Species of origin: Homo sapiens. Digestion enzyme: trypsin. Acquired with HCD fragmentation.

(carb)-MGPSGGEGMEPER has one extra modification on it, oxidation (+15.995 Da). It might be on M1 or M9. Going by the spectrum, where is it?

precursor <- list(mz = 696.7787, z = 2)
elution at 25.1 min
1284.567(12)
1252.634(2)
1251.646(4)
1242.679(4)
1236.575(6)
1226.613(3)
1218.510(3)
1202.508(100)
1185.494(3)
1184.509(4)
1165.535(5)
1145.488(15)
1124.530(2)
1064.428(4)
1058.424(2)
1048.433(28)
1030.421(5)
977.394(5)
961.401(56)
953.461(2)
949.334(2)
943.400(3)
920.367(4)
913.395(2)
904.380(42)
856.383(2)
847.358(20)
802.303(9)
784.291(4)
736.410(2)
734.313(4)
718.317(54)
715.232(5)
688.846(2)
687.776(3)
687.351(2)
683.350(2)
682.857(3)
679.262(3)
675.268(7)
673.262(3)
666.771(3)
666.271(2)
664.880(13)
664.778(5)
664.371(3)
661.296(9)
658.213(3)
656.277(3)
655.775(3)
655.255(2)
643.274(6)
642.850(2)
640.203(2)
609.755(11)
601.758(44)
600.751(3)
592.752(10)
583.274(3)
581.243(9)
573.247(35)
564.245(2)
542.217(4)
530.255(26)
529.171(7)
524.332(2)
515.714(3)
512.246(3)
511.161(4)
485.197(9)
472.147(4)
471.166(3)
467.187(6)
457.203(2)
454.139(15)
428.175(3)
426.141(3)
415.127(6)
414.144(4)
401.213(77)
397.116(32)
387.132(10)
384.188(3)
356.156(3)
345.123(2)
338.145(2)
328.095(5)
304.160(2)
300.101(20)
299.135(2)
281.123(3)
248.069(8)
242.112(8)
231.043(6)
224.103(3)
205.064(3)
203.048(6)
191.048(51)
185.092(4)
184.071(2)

Site = M1; peptide = (carb)-M(ox)GPSGGEGMEPER. There is a fit between y6+ at 718.317, y9+ at 961.401 and y12+ at 1202.508 and M1, and none between y6+ at 718.317, y9+ at 961.401 and y12+ at 1202.508 and M9.

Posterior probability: 0.99
What each peak is: 184.071 [b2-CH4SO+], 185.092 [internal-PS], 191.048 [b1+], 224.103 [internal-GPS-H2O], 242.112 [internal-GPS], 248.069 [b2+], 281.123 [b3-CH4SO+], 299.135 [internal-GPSG], 304.160 [y2+], 345.123 [b3+], 384.188 [y3-NH3+], 401.213 [y3+], 414.144 [b4-H2O+], 428.175 [internal-PSGGE], 471.166 [b5-H2O+], 485.197 [internal-PSGGEG], 512.246 [y4-H2O+], 515.714 [y10-H2O++], 530.255 [y4+], 564.245 [y11-H2O++], 573.247 [y11++], 592.752 [y12-H2O++], 601.758 [y12++], 661.296 [y5+], 664.778 [p-CH4SO++], 687.776 [p-H2O++], 718.317 [y6+], 847.358 [y7+], 904.380 [y8+], 943.400 [y9-H2O+], 961.401 [y9+], 1030.421 [y10-H2O+], 1048.433 [y10+], 1145.488 [y11+], 1202.508 [y12+]